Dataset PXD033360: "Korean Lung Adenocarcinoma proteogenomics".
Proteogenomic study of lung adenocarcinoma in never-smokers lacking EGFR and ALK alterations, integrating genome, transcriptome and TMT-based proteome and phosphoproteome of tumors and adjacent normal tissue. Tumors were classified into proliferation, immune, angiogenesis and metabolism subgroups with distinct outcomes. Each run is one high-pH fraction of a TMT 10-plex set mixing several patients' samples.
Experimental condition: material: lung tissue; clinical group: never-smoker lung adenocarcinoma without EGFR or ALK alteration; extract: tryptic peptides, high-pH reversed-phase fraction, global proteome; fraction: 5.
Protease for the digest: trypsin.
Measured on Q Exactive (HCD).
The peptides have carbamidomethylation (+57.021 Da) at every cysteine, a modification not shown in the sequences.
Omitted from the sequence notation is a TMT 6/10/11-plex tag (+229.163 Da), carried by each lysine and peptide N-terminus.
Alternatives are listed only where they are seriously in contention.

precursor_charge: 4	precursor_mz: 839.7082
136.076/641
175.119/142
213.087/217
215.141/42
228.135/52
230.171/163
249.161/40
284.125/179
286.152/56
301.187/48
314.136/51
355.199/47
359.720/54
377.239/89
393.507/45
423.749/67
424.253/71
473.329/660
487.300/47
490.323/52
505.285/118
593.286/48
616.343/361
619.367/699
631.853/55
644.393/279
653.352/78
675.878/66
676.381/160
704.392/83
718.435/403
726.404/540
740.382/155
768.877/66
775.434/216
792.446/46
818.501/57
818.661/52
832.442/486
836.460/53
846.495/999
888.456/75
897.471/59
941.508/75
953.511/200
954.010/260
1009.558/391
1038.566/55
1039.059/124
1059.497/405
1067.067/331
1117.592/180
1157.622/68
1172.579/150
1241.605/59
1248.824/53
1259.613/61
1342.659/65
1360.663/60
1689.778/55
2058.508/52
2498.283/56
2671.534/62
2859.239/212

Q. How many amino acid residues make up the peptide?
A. It has 28 residues.

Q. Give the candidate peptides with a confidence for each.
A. FLEVQYLTGGLIEPDTPGRVPLDEALQR (99%)

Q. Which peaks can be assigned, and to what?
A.
mz,ion
846.50,b5
619.37,b3
136.08,immonium Y
726.40,y13(2+)
832.44,y15(2+)
718.44,b4
1009.56,b6
616.34,y5
1067.07,y20(2+)
954.01,y17(2+)+i
213.09,internal PD
953.51,y17(2+)
1117.59,y21(2+)
230.17,intact tag
175.12,y1
1039.06,y19(2+)+i
377.24,b1
941.51,y8
888.46,y16-NH3(2+)
675.88,y12(2+)
818.50,a5
286.15,y2-NH3
1038.57,y19(2+)
228.14,internal VQ
490.32,b2
314.14,internal PDT
487.30,y4
215.14,internal LT

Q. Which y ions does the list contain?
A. y1, y4, y5, y8, y12, y13, y15, y17, y19, y20 and y21.

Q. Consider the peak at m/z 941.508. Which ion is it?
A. m/z 941.508 is due to y8, that is, the last 8 residues (PLDEALQR), charge 1+.